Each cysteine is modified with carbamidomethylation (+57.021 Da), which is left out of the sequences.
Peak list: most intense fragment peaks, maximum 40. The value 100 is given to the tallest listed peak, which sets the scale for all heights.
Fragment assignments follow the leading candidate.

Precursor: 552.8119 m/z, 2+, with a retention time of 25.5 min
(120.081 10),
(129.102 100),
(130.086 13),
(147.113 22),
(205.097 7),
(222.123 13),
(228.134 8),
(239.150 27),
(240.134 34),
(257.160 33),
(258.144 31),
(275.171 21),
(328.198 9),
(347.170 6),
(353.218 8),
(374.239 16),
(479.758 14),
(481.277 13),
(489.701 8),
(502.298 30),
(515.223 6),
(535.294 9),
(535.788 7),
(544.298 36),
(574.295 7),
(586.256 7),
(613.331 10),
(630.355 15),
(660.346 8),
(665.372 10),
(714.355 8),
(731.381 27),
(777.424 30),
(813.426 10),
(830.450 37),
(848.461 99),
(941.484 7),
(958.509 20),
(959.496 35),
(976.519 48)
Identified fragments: 147.113 y1, 275.171 y2, 374.239 y3, 502.298 y5, 630.355 y6, 777.424 y7, 848.461 y8, 976.519 y9, 257.160 b2, 328.198 b3, 660.346 b6, 731.381 b7, 830.450 b8, 958.509 b9, 479.758 b9++, 129.102 y1-H2O, 130.086 y1-NH3, 258.144 y2-NH3, 613.331 y6-NH3, 959.496 y9-NH3, 239.150 b2-H2O, 240.134 b2-NH3, 714.355 b7-NH3, 813.426 b8-NH3, 941.484 b9-NH3, 544.298 parent-NH3++, 228.134 int. VQ, 347.170 int. QAF, 120.081 F immonium
Match: KQAFQGAVQK
Probability: 0.99
Calculated monoisotopic mass: 1103.6087 Da
Precursor mass error: +0.5 ppm
Intensity explained: 89%
Bond coverage: 9 of 9
Source protein: Tumor necrosis factor ligand superfamily member 11 (TNFSF11, O14788)
Observed mass: 1103.609 Da
Residues whose order the peaks leave open: none

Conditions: In terms of species, the sample is from Homo sapiens. Method used for fragmentation: HCD.